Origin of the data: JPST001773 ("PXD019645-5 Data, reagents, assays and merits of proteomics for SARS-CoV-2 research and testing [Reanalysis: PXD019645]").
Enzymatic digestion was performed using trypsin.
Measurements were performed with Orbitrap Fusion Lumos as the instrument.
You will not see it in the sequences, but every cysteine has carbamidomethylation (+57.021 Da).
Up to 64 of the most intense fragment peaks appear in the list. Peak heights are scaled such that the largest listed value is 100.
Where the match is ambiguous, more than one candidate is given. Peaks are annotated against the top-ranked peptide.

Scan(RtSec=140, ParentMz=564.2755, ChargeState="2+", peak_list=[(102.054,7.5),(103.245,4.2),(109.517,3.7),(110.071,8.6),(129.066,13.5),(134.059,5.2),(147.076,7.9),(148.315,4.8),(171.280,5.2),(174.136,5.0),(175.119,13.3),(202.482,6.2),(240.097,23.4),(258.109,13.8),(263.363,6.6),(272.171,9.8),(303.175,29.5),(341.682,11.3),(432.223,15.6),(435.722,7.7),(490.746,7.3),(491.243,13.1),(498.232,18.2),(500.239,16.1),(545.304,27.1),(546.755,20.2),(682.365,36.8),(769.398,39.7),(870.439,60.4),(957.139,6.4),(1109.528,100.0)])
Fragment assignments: 175.12: y1 +R, 303.18: y2 +Q, 432.22: y3 +E, 545.30: y4 +L, 682.37: y5 +H, 341.68: y5²⁺, 769.40: y6 +S, 870.44: y7 +T, 435.72: y7²⁺, 258.11: b2 +EQ, 490.75: y8-H2O²⁺, 491.24: y8-NH3²⁺, 240.10: b2-H2O, 102.05: a1, 110.07: immonium H
Interpretation: EQTSHLEQR [high, 99%]
Mods: none
Chemical formula: C45H74N16O18
Theoretical neutral mass: 1126.5367 Da
Precursor error: -0.2 ppm
Backbone bonds with an ion: 7 of 8
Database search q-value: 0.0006
Neutral mass: 1126.536 Da
Residues the ladder does not order: E1-Q2